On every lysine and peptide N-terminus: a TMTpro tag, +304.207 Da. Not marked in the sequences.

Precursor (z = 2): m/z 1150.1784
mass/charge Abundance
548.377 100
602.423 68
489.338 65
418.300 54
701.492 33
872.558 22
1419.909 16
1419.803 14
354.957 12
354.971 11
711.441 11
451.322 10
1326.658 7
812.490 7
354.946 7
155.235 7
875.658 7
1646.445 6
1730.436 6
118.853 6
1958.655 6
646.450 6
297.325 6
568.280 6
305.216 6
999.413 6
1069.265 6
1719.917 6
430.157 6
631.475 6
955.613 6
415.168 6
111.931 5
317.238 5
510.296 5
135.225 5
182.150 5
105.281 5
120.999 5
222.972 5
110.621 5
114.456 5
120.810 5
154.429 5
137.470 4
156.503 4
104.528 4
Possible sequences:
1. LALVGNWGTTGLTYPK, 99%
Monoisotopic mass: 2298.3233 Da | Mass error: +8.2 ppm | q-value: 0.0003 | Species: Mus musculus | Order taken from the database: G5-N6, W7-L12
Ions assigned:
cleaved tag: 305.216
b(1): 418.300
y(1): 451.322
b(2): 489.338
y(2): 548.377
b(3): 602.423
b(4): 701.492
y(3): 711.441
y(4): 812.490
b(6): 872.558

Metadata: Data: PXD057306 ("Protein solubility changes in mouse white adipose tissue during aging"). The sample was taken from Mus musculus. The enzyme used for digestion was trypsin. Acquisition details: instrument Q Exactive HF, fragmentation HCD.